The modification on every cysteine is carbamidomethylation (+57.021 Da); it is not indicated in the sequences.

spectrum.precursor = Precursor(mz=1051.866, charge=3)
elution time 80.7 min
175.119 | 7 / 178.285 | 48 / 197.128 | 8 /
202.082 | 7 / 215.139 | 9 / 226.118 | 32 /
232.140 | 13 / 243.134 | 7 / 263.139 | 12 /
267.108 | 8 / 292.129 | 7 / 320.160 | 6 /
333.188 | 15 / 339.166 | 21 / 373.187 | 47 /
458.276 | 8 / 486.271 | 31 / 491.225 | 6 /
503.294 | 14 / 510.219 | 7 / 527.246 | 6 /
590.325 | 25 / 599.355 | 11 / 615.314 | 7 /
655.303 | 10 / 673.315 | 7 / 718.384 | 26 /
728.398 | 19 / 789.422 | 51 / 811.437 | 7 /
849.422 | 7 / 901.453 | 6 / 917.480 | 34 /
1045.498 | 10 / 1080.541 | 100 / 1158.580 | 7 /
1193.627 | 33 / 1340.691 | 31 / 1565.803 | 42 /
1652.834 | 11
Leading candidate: ELNSTQPFQLLETSPQFIYQAQSGLTGR
Match probability: 0.99
Elemental formula: C140H217N37O46
Monoisotopic mass: 3152.5778 Da
Backbone bonds with an ion: 17 of 27
Protein's organism: Escherichia coli
Residues whose order the peaks leave open: E1-L2, N3-Q6, P7-Q9, L11-T13, P15-Q16, G24-L25
Fragment annotation:
175.119 | 7 <y1> / 178.285 | 48 <n/a> / 197.128 | 8 <n/a> /
202.082 | 7 <int NS> / 215.139 | 9 <a2> / 226.118 | 32 <int QP> /
232.140 | 13 <y2> / 243.134 | 7 <b2> / 263.139 | 12 <n/a> /
267.108 | 8 <n/a> / 292.129 | 7 <int YQ> / 320.160 | 6 <n/a> /
333.188 | 15 <y3> / 339.166 | 21 <b3-H2O> / 373.187 | 47 <int QPF> /
458.276 | 8 <n/a> / 486.271 | 31 <y5-NH3> / 491.225 | 6 <int YQAQ> /
503.294 | 14 <y5> / 510.219 | 7 <n/a> / 527.246 | 6 <b5-H2O> /
590.325 | 25 <y6> / 599.355 | 11 <int PFQLL> / 615.314 | 7 <n/a> /
655.303 | 10 <b6-H2O> / 673.315 | 7 <b6> / 718.384 | 26 <y7> /
728.398 | 19 <int PFQLLE> / 789.422 | 51 <y8> / 811.437 | 7 <n/a> /
849.422 | 7 <n/a> / 901.453 | 6 <n/a> / 917.480 | 34 <y9> /
1045.498 | 10 <b9> / 1080.541 | 100 <y10> / 1158.580 | 7 <b10> /
1193.627 | 33 <y11> / 1340.691 | 31 <y12> / 1565.803 | 42 <y14> /
1652.834 | 11 <y15>

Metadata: Sample organism: Escherichia coli. Recorded for this sample: run type: fraction series; strain: K12; material: affinity pull-down eluate from cell lysate; genotype: SPA-tagged yacL; treatment: anti-FLAG pull-down, bait YacL; extract: sulfo-SDA crosslinked tryptic peptides, peptide size exclusion fraction; fraction: SEC fraction 08. Proteolysis: trypsin. Instrument used: Orbitrap Fusion Lumos.